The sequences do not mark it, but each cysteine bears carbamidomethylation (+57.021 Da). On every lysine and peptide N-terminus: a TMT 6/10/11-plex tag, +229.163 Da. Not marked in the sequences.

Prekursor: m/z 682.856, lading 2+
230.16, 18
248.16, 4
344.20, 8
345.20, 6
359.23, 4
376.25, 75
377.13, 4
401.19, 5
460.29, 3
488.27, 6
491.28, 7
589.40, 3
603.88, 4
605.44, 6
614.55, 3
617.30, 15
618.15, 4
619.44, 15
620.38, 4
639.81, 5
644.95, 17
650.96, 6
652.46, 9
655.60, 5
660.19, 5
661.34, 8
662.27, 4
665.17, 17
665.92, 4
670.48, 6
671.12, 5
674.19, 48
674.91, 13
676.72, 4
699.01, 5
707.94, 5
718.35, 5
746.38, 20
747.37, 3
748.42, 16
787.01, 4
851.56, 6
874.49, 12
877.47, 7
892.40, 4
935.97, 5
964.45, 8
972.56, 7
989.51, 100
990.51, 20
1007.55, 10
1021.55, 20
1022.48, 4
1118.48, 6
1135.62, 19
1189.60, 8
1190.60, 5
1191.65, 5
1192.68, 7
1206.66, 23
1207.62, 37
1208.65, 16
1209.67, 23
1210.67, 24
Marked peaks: {"376.25": "y1", "491.28": "y2", "619.44": "y3", "748.42": "y4", "877.47": "y5", "964.45": "y6", "1021.55": "y7", "344.20": "b1", "401.19": "b2", "488.27": "b3", "617.30": "b4", "746.38": "b5", "874.49": "b6", "989.51": "b7", "359.23": "y1-NH3", "972.56": "b7-NH3", "460.29": "a3", "589.40": "a4", "718.35": "a5", "674.19": "precursor-H2O++", "377.13": "y1 isotope", "618.15": "b4 isotope", "620.38": "y3 isotope", "747.37": "b5 isotope", "990.51": "b7 isotope", "1022.48": "y7 isotope"}
First choice: NGSEEQDK (almost certain, 99%)
PTMs: only the fixed ones | Elemental formula: C50[13C]8H95N13[15N]2O22 | Calculated mass: 1363.6985 Da | Explained intensity: 54% | Cleavages seen: 7 of 7 | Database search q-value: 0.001 | Taxon: Mus musculus | Neutral mass: 1363.697 Da | Order not shown by the fragments: none

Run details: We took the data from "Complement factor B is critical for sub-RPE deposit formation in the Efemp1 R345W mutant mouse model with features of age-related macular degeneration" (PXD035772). The biological source of the sample is Mus musculus. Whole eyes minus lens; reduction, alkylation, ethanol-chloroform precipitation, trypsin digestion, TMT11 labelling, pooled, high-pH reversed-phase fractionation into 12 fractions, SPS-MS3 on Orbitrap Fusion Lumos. Proteins were digested with trypsin. Acquisition: CID on Orbitrap Fusion Lumos. Low-resolution MS/MS; allow 0.5 m/z on fragment masses.